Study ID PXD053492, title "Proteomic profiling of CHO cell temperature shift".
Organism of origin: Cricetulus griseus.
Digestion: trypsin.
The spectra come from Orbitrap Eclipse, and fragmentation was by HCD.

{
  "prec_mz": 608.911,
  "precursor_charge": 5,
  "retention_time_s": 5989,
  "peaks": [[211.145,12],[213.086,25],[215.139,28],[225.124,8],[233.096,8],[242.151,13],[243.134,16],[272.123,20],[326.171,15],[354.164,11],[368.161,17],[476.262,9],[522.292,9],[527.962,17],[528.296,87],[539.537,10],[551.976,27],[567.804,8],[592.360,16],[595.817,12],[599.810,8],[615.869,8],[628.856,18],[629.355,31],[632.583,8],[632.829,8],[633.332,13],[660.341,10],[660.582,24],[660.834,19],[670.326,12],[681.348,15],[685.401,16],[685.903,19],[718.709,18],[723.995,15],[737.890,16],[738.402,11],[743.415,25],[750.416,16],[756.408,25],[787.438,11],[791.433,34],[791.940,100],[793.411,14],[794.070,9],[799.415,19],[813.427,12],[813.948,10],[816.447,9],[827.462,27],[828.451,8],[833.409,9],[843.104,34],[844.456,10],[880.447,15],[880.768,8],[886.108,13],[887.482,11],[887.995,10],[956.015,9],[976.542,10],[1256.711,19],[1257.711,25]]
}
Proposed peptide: AAELEMELNEHSLVIDTLKEVDETRR (0.90)
Modified residues: none
Chemical formula: C128H214N36O47S
Calculated monoisotopic mass: 3039.5183 Da
Explained intensity: 17%
Bonds covered: 11 of 25
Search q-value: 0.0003
Peak assignments: 681.35: y11 2+, 737.89: y12 2+, 787.44: y13 2+, 887.48: y15 2+, 956.02: y16 2+, 718.71: y18 3+, 756.41: y19 3+, 799.42: y20 3+, 843.10: y21 3+, 886.11: y22 3+, 272.12: b3